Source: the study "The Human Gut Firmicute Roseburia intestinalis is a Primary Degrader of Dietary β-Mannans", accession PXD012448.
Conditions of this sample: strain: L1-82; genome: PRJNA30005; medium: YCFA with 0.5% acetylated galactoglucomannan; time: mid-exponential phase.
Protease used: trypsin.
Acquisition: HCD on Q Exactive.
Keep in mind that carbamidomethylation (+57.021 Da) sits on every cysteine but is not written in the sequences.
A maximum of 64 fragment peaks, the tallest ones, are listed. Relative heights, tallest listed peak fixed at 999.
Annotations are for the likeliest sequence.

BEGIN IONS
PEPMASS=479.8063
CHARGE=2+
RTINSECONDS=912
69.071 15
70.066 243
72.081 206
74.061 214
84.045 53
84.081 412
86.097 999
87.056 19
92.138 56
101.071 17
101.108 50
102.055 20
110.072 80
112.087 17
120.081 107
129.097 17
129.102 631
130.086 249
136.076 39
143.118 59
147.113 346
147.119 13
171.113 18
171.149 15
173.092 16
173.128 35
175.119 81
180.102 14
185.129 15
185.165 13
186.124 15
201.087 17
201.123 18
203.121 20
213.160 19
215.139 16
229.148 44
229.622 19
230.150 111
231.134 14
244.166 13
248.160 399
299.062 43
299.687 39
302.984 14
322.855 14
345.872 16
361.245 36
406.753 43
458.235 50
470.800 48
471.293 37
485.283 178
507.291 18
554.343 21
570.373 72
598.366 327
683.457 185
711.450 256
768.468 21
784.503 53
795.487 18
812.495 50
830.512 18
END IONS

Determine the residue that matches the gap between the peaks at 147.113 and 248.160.
Observed 101.047, residue mass 101.048, matched to threonine (T).

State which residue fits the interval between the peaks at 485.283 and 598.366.
A difference of 113.083 is observed; it matches leucine or isoleucine (L/I), residue mass 113.084.

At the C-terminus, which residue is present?
It is lysine (K).

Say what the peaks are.
74.061 is immonium T, 84.081 is immonium K-NH3, 86.097 is immonium L/I, 87.056 is immonium N, 101.108 is immonium K, 112.087 is immonium R-NH3, 129.102 is y1-H2O, 130.086 is y1-NH3, 147.113 is y1, 215.139 is int(TL), 230.150 is y2-H2O, 231.134 is y2-NH3, 248.160 is y2, 299.687 is b5++, 361.245 is y3, 406.753 is b7++, 470.800 is prec-H2O++, 471.293 is prec-NH3++, 485.283 is b4, 570.373 is a5, 598.366 is b5, 683.457 is a6, 711.450 is b6, 784.503 is a7, 812.495 is b7

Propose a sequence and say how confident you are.
RINTLITK
Match probability: 90%

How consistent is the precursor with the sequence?
The theoretical value, m/z 479.8058, yields a relative error of +1.0 ppm.

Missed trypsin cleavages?
1, C-terminal to R1.

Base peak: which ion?
The ion observed at m/z 86.097 is immonium L/I. It represents the immonium ion of leucine or isoleucine.